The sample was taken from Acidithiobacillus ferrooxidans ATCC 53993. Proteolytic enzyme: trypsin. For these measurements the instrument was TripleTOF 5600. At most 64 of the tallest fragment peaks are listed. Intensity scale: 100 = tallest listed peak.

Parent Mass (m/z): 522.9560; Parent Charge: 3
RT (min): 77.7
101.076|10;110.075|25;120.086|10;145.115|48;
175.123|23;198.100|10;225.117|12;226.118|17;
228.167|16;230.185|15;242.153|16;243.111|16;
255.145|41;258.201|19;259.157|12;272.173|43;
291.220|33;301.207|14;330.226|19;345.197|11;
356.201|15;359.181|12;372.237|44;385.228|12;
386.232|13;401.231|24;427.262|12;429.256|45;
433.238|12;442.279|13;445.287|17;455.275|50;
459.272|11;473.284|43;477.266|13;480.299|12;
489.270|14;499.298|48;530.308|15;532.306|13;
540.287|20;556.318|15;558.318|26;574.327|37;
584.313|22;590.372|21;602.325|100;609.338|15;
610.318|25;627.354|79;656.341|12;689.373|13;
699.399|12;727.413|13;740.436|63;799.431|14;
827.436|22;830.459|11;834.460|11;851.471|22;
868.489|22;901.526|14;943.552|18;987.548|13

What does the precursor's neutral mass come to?
(m/z − 1.00728) × 3 = 1565.846 Da.

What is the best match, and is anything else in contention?
[+144.1021]-LGGTEPQLQNIPR [99%]

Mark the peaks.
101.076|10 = none;110.075|25 = none;120.086|10 = none;145.115|48 = none;
175.123|23 = none;198.100|10 = none;225.117|12 = none;226.118|17 = int PQ;
228.167|16 = none;230.185|15 = none;242.153|16 = none;243.111|16 = none;
255.145|41 = y2-17;258.201|19 = none;259.157|12 = none;272.173|43 = y2;
291.220|33 = none;301.207|14 = none;330.226|19 = none;345.197|11 = none;
356.201|15 = none;359.181|12 = none;372.237|44 = b3;385.228|12 = none;
386.232|13 = none;401.231|24 = none;427.262|12 = none;429.256|45 = none;
433.238|12 = none;442.279|13 = none;445.287|17 = a4;455.275|50 = b4-18;
459.272|11 = none;473.284|43 = b4;477.266|13 = none;480.299|12 = none;
489.270|14 = none;499.298|48 = y4;530.308|15 = none;532.306|13 = none;
540.287|20 = none;556.318|15 = none;558.318|26 = none;574.327|37 = a5;
584.313|22 = b5-18;590.372|21 = none;602.325|100 = b5;609.338|15 = none;
610.318|25 = none;627.354|79 = y5;656.341|12 = none;689.373|13 = none;
699.399|12 = none;727.413|13 = none;740.436|63 = y6;799.431|14 = none;
827.436|22 = b7;830.459|11 = none;834.460|11 = none;851.471|22 = y7-17;
868.489|22 = y7;901.526|14 = none;943.552|18 = none;987.548|13 = none

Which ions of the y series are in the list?
y2, y4, y5, y6 and y7.

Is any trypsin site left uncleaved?
No.